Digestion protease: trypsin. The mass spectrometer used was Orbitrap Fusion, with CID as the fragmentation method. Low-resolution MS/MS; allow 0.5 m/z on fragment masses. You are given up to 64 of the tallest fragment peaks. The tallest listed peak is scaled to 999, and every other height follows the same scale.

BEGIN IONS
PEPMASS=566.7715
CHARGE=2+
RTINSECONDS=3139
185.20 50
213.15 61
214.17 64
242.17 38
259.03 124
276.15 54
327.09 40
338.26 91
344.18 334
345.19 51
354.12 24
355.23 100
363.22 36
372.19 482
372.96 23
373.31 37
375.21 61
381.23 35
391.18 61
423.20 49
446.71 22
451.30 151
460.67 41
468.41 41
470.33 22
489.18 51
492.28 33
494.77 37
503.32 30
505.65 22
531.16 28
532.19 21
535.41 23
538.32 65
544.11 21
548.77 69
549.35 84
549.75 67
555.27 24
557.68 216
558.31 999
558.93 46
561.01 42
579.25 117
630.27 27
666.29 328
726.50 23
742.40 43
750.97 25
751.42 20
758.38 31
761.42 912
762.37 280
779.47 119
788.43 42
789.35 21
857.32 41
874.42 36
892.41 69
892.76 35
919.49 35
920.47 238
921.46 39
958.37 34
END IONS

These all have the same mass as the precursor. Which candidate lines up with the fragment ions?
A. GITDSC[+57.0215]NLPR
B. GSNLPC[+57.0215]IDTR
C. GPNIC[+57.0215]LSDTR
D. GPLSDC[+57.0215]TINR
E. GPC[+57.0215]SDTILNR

B, sequence GSNLPC[+57.0215]IDTR. Count of matched b and y ions: 3 for A, 12 for B, 7 for C, 6 for D and 2 for E.

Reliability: 99%
Peak labels: 259.03 = b3, 276.15 = y2, 344.18 = a4, 354.12 = b4-H2O, 355.23 = b4-NH3, 372.19 = b4, 391.18 = y3, 451.30 = b5-H2O, 494.77 = y8^2, 557.68 = parent-H2O^2, 742.40 = b7, 761.42 = y6, 762.37 = y6 M+1, 874.42 = y7, 958.37 = b9